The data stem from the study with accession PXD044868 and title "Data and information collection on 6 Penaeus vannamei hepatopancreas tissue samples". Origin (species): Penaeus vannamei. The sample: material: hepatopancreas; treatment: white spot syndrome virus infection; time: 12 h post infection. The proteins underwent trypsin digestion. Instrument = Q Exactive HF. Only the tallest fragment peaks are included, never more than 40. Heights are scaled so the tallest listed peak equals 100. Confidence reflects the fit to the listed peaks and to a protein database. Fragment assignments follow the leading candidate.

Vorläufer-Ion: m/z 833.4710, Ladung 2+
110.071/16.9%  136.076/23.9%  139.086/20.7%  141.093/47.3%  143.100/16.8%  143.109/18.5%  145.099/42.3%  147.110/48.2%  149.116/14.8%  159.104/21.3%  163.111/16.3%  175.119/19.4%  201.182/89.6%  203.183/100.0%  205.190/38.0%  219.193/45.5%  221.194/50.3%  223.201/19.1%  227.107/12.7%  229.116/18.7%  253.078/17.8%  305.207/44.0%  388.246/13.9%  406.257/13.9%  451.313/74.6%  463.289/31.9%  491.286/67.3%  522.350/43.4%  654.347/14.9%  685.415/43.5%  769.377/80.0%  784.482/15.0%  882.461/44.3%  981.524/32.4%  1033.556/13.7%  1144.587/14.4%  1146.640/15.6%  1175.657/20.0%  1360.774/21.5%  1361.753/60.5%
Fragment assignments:
- y1, 451.313
- y2, 522.350
- y3, 685.415
- y4, 784.482
- y7, 1175.657
- b1, 491.286
- b2, 654.347
- b3, 769.377
- b4, 882.461
- b5, 981.524
- b6, 1144.587
- a1, 463.289
- Y immonium, 136.076
Hits:
1) [iTRAQ8plex]-WYDLVYAK[iTRAQ8plex] (0.99)
Modified residues: an iTRAQ 8-plex tag on the N-terminus and an iTRAQ 8-plex tag on K8
Theoretical neutral mass: 1664.9388 Da
Share of listed intensity explained: 37%
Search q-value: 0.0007
Observed mass: 1664.927 Da
Order taken from the database: none